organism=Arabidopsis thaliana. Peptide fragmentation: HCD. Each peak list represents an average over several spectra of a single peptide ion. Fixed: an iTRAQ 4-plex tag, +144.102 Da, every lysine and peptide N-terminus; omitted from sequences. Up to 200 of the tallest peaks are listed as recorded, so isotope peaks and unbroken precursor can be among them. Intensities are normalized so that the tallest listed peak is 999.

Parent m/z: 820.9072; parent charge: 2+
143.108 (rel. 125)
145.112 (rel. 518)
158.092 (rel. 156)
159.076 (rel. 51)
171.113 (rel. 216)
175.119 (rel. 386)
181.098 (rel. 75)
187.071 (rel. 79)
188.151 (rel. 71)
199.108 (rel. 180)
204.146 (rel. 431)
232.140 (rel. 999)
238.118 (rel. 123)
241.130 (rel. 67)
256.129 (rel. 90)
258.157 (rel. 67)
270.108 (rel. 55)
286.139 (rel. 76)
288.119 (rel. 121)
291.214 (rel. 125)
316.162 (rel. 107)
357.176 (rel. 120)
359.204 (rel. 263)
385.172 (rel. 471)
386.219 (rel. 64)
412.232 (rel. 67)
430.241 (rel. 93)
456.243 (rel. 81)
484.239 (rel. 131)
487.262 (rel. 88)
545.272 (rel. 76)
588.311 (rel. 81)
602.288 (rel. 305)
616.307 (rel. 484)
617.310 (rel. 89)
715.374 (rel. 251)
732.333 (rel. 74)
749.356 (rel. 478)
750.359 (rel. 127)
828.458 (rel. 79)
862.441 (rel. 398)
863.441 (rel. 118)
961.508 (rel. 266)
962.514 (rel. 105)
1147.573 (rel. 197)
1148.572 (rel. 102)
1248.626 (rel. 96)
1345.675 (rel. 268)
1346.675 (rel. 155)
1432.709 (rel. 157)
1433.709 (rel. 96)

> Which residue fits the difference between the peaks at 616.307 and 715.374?
It works out to 99.067, which fits valine (V) (residue mass 99.068).

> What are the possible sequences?
SPTGEVIFGGETM(ox)R
Match confidence: 99%

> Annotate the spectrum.
y1 at 175.119, b1 at 232.140, b3 at 430.241, b4 at 487.262, b5 at 616.307, b6 at 715.374, b7 at 828.458, y1-NH3 at 158.092, y2-CH4SO at 258.157, y3-CH4SO at 359.204, y5-CH4SO at 545.272, y6-CH4SO at 602.288, y7-CH4SO at 749.356, y8-CH4SO at 862.441, y9-CH4SO at 961.508, y11-CH4SO at 1147.573, y12-CH4SO at 1248.626, y13-CH4SO at 1345.675, b3-H2O at 412.232, a1 at 204.146, a5 at 588.311, int. PTG-H2O at 238.118, int. PTG at 256.129, int. TGE-H2O at 270.108, int. GEV at 286.139, int. TGE at 288.119, int. PTGE at 385.172, int. PTGEV at 484.239, intact tag at 145.112, b5 13C at 617.310, y7-CH4SO 13C at 750.359, y8-CH4SO 13C at 863.441, y9-CH4SO 13C at 962.514, y11-CH4SO 13C at 1148.572, y13-CH4SO 13C at 1346.675

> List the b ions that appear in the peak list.
b1, b3, b4, b5, b6 and b7.

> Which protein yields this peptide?
Photosystem II CP43 reaction center protein (psbC, P56778), residues 344 to 357.

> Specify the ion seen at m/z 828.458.
m/z 828.458: b7, the first 7 residues (SPTGEVI), charge 1+.

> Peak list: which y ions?
y1.